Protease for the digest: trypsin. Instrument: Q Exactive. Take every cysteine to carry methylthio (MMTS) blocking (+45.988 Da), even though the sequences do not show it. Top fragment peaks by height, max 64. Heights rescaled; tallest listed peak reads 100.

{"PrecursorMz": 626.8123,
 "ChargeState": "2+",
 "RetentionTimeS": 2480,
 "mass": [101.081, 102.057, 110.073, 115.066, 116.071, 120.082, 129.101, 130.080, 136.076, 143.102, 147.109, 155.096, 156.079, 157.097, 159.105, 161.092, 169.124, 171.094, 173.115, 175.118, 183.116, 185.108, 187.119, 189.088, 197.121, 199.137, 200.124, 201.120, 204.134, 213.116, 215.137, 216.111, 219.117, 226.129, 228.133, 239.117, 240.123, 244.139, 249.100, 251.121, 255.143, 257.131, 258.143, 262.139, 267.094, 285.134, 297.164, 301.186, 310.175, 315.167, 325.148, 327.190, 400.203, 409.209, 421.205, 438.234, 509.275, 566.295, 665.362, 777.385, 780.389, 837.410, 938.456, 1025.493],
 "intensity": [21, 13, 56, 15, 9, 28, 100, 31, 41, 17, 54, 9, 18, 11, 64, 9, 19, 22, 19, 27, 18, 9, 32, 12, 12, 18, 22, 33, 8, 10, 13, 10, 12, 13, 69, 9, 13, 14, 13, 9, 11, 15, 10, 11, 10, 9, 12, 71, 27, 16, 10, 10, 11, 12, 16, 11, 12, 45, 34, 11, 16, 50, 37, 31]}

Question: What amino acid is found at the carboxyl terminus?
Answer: Lysine, written K.

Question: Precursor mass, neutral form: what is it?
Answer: Take the m/z, subtract 1.00728, multiply what remains by 2, and you get 1251.610 Da.

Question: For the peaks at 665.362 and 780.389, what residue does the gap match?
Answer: Measured gap 115.027 versus residue mass 115.027: a match to aspartate (D).

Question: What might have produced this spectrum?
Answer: GGLSTGDVGAQYK
Assignment confidence: 0.99

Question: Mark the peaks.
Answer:
imm Y 136.076
b(3) 228.133
internal GLS 258.143
y(2) 310.175
b(4) 315.167
y(3)-NH3 421.205
y(3) 438.234
y(4) 509.275
y(5) 566.295
y(6) 665.362
y(7) 780.389
y(8) 837.410
y(9) 938.456
y(10) 1025.493

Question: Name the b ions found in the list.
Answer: b3 and b4.